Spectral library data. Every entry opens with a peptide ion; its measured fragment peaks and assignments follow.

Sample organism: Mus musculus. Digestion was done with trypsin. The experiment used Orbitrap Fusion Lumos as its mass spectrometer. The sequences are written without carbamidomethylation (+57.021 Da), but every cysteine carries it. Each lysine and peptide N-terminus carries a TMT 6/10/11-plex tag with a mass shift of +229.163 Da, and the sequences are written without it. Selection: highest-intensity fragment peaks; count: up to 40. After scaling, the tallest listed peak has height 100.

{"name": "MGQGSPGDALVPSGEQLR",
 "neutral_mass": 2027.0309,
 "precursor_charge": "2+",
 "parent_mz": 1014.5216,
 "masses": [133.798, 156.933, 159.495, 175.119, 175.156, 177.742, 187.087, 187.552, 188.159, 230.170, 270.108, 304.483, 333.215, 341.145, 361.210, 413.810, 418.232, 499.214, 518.296, 546.290, 575.319, 584.302, 603.312, 662.348, 690.343, 769.383, 786.410, 959.444, 1030.479, 1069.598, 1115.568, 1143.566, 1242.639, 1338.696, 1483.751, 1668.827, 1698.813, 1750.605, 1854.897, 1871.911],
 "heights": [8, 8, 8, 21, 14, 8, 8, 8, 9, 100, 18, 10, 22, 10, 20, 12, 18, 12, 23, 31, 9, 13, 32, 25, 36, 24, 61, 53, 19, 60, 14, 22, 16, 24, 17, 12, 12, 14, 15, 24],
 "ion": ["", "", "", "y1", "", "", "", "", "", "intact tag", "PGD internal", "", "a1", "PGDA internal", "b1", "", "b2", "PSGEQ internal", "a3", "b3", "a4", "y11-NH3^2", "b4", "a5", "b5", "b6-H2O", "y7", "b8", "b9", "y10", "a10", "b10", "b11", "y13", "b14", "", "", "", "", ""]}
Probability: 0.99

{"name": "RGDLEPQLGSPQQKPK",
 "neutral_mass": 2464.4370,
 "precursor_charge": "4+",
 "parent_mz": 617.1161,
 "masses": [175.119, 226.118, 230.170, 243.671, 279.663, 328.150, 376.275, 415.796, 457.766, 473.328, 479.826, 499.285, 541.292, 543.856, 558.319, 569.824, 589.315, 654.375, 658.407, 770.111, 772.451, 783.419, 784.979, 800.446, 855.488, 897.499, 997.563, 1025.558, 1026.631, 1183.756, 1195.661, 1232.665, 1270.788, 1327.809, 1440.893, 1551.926, 1666.004, 2291.304, 2309.321, 2447.432],
 "heights": [9, 23, 55, 13, 65, 8, 20, 10, 12, 60, 18, 32, 11, 13, 16, 13, 15, 8, 8, 8, 51, 20, 8, 100, 7, 31, 7, 74, 7, 79, 18, 25, 14, 60, 37, 14, 22, 10, 20, 14],
 "ion": ["", "PQ internal", "intact tag", "", "b3^2", "", "y1", "y3^2", "", "y2", "y4^2", "", "b3-NH3", "y5^2", "b3", "b8^2", "", "b4-NH3", "", "", "a5", "b5-NH3", "y10^2", "b5", "", "b6", "a7", "b7", "", "y6", "b9", "", "y7", "y8", "y9", "y10-NH3", "y11", "", "", ""]}
Probability: 0.99

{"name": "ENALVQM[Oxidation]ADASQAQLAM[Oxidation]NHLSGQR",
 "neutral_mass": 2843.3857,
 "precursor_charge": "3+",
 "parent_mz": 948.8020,
 "masses": [175.118, 187.071, 200.102, 216.098, 228.134, 230.170, 329.192, 334.106, 359.213, 378.726, 398.167, 445.137, 447.230, 462.165, 473.254, 516.297, 544.293, 560.315, 609.306, 629.382, 657.377, 697.374, 728.451, 756.445, 787.886, 811.416, 884.504, 894.453, 958.454, 965.490, 1029.490, 1031.537, 1078.574, 1153.603, 1206.634, 1260.649, 1277.672, 1341.670, 1405.732, 1492.761],
 "heights": [15, 8, 8, 7, 7, 18, 7, 9, 8, 16, 8, 8, 30, 7, 14, 10, 51, 21, 8, 16, 99, 14, 8, 100, 7, 19, 48, 24, 7, 34, 11, 15, 27, 19, 21, 7, 20, 7, 8, 10],
 "ion": ["y1", "AD internal", "QA internal", "SQ internal", "VQ internal", "intact tag", "", "M[Oxidation]AD internal", "b1", "", "", "", "y4", "QM[Oxidation]AD internal", "b2", "a3", "b3", "y5", "", "a4", "b4", "y6", "a5", "b5", "", "y7", "b6", "y8-CH4SO", "y8", "y9-CH4SO", "y9", "b7", "y10-CH4SO", "b9-CH4SO", "y11-CH4SO", "", "y12-CH4SO", "y12", "y13-CH4SO", "y14-CH4SO"]}
Probability: 0.99

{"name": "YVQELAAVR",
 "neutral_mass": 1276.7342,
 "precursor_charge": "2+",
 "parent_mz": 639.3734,
 "masses": [148.005, 148.033, 158.092, 175.118, 188.159, 228.133, 230.169, 248.180, 257.160, 328.197, 350.193, 357.176, 365.237, 375.203, 382.165, 393.232, 407.215, 414.137, 421.202, 431.746, 464.307, 467.266, 472.167, 492.300, 529.344, 572.325, 620.359, 658.386, 721.406, 749.402, 786.445, 862.485, 885.512, 933.521, 1004.558, 1048.576, 1103.586, 1120.616, 1121.614, 1259.728],
 "heights": [9, 13, 7, 41, 6, 5, 61, 19, 7, 5, 13, 5, 18, 4, 9, 23, 6, 4, 5, 7, 4, 5, 11, 12, 18, 5, 21, 4, 8, 49, 14, 20, 24, 31, 19, 17, 5, 23, 100, 6],
 "ion": ["", "", "y1-NH3", "y1", "", "VQ internal", "intact tag", "", "y2-NH3", "y3-NH3", "", "VQE internal", "a1", "", "", "b1", "", "", "", "", "a2", "", "", "b2", "y5", "", "b3", "y6", "a4", "b4", "y7", "b5", "y8", "b6", "b7", "", "", "", "", ""]}
Probability: 0.99

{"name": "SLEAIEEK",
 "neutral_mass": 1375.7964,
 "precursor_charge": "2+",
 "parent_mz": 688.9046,
 "masses": [175.156, 188.159, 230.170, 247.197, 317.202, 330.234, 358.229, 376.276, 415.250, 430.285, 459.276, 489.359, 505.317, 558.344, 559.324, 629.382, 634.360, 645.448, 646.453, 679.450, 679.900, 702.460, 729.453, 743.450, 745.520, 747.445, 786.474, 816.557, 818.480, 872.493, 885.542, 916.628, 947.524, 1001.533, 1017.676, 1018.678, 1218.776, 1219.681, 1219.776, 1358.890],
 "heights": [16, 13, 100, 6, 10, 14, 33, 49, 6, 6, 20, 13, 6, 14, 7, 15, 11, 9, 20, 4, 4, 4, 11, 9, 9, 7, 13, 12, 6, 8, 8, 6, 4, 4, 5, 11, 21, 13, 46, 14],
 "ion": ["", "", "intact tag", "", "b1", "", "", "y1", "", "b2", "", "", "y2", "", "b3", "", "y3", "", "", "", "parent-H2O^2", "", "", "b5", "", "y4", "", "", "y5", "b6", "", "", "y6", "b7", "", "", "", "", "", ""]}
Probability: 0.99